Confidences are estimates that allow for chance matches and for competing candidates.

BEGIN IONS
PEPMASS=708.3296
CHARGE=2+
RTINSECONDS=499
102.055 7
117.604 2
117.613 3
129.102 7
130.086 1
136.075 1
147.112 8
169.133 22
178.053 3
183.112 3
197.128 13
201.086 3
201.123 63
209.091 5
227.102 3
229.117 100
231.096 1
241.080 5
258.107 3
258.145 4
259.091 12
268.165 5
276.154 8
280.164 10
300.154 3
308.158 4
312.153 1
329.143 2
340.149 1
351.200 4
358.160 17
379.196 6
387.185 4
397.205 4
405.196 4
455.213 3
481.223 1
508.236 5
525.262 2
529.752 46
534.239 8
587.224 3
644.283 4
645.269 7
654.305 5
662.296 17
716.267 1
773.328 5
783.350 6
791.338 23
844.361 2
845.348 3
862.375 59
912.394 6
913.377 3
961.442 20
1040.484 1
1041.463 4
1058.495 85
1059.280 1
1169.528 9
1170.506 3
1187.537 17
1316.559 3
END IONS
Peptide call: VEEPVAEQEEEK
Estimated confidence: 99%
Molecular formula: C59H94N14O26 | Calculated monoisotopic mass: 1414.6464 Da | Explained intensity: 90% | Protein: LIM-type zinc finger-containing protein (DDB_G0290575, Q54FV6) | Species: Dictyostelium discoideum | Observed mass: 1414.645 Da | Residues whose order the peaks leave open: V1-E2
Interpreted peaks:
ion	m/z
y1	147.112
y2	276.154
y3	405.196
y4	534.239
y5	662.296
y6	791.338
y7	862.375
y8	961.442
y8^2+	481.223
y9	1058.495
y9^2+	529.752
y10	1187.537
b2	229.117
b3	358.160
b4	455.213
y1-H2O	129.102
y1-NH3	130.086
y2-H2O	258.145
y3-H2O	387.185
y5-H2O	644.283
y5-NH3	645.269
y6-H2O	773.328
y7-H2O	844.361
y7-NH3	845.348
y9-H2O	1040.484
y9-NH3	1041.463
y10-H2O	1169.528
y10-NH3	1170.506
b3-H2O	340.149
a2	201.123
int PV-CO	169.133
int PV	197.128
int AE	201.086
int EP-H2O	209.091
int EP	227.102
int EE-CO	231.096
int EE-H2O	241.080
int EQ	258.107
int EE	259.091
int PVA	268.165
int VAE	300.154
int AEQ	329.143
int EPVA	397.205
int PVAEQ	525.262
int PVAEQE	654.305
immonium E	102.055

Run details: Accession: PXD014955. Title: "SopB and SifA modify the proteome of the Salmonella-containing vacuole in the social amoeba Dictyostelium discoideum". Species listed for the study: Dictyostelium discoideum and Salmonella enterica subsp. enterica serovar Typhimurium str. 14028S. Sample details: fraction: gel slice 4. Proteins were digested with trypsin. MS/MS on Q Exactive, fragmentation by HCD.